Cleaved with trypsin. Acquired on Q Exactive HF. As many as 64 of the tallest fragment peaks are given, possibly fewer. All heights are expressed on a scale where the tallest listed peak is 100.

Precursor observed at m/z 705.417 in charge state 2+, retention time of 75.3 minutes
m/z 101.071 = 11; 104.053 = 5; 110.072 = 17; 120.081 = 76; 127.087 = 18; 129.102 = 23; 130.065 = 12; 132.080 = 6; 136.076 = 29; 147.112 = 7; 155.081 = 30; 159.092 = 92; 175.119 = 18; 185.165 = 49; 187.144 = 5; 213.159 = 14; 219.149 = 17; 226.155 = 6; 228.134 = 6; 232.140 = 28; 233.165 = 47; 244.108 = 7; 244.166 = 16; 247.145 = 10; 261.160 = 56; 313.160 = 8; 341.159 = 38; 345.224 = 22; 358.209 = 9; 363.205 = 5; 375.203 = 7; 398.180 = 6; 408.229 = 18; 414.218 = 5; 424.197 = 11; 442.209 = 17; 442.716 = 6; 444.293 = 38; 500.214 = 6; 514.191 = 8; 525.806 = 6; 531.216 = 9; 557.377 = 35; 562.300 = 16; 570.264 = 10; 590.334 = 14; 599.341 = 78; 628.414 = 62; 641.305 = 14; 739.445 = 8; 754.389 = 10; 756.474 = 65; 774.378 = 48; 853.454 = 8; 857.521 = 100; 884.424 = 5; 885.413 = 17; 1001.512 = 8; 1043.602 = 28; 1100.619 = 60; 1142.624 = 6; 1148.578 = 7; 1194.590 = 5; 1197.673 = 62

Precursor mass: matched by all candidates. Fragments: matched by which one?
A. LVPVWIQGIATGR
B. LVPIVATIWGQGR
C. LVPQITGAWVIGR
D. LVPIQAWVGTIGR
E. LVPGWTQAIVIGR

E

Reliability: secure
Fragment ions:
m/z 857.521: y8
m/z 159.092: W immonium
m/z 599.341: y11 2+
m/z 756.474: y7
m/z 628.414: y6
m/z 1197.673: y11
m/z 1100.619: y10
m/z 185.165: a2
m/z 341.159: internal-PGW
m/z 444.293: y4
m/z 557.377: y5
m/z 155.081: internal-PG
m/z 232.140: y2
m/z 1043.602: y9
m/z 345.224: y3
m/z 127.087: internal-PG-CO
m/z 175.119: y1
m/z 442.209: internal-PGWT
m/z 590.334: y11-H2O 2+
m/z 213.159: b2
m/z 641.305: internal-PGWTQA
m/z 101.071: Q immonium
m/z 570.264: internal-PGWTQ
m/z 853.454: b8
m/z 739.445: y7-NH3
m/z 244.108: internal-GW
Likely interfering peptide: FLFVQPDGFNPK (2+, m/z 704.87): y1 147.112, y2 244.166, b2 261.160, y3 358.209, b3 408.229, y5 562.300, y7 774.378, y10 1148.578